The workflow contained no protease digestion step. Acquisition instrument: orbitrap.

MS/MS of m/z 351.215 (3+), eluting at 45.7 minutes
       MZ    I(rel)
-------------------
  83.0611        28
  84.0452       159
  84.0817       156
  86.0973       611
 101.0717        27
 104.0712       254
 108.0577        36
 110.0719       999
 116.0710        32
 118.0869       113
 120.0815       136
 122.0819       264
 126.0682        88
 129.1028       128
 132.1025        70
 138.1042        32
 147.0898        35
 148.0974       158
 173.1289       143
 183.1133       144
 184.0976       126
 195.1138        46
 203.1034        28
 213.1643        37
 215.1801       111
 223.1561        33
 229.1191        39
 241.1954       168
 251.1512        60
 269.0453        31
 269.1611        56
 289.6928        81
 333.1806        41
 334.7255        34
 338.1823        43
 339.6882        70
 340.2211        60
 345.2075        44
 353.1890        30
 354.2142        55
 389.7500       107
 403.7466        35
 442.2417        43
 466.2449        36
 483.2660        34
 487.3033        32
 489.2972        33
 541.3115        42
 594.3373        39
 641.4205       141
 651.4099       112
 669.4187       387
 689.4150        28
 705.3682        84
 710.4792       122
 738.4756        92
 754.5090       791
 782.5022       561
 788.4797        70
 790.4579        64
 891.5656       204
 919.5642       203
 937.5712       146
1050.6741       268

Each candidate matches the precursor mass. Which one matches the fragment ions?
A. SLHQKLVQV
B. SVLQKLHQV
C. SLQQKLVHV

Option A: SLHQKLVQV. Matches among the b and y ions: 7 for A, 3 for B and 2 for C.

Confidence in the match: 0.99
What each peak is: 110.0719 [H immonium] | 86.0973 [L/I immonium] | 84.0452 [Q-NH3 immonium] | 84.0817 [K-NH3 immonium] | 183.1133 [b2-H2O] | 173.1289 [a2] | 118.0869 [y1] | 788.4797 [b7-H2O] | 354.2142 [b6++] | 345.2075 [y3] | 338.1823 [b3] | 229.1191 [y2-NH3] | 594.3373 [b5] | 466.2449 [b4] | 403.7466 [b7++] | 689.4150 [b6-H2O] | 101.0717 [Q immonium]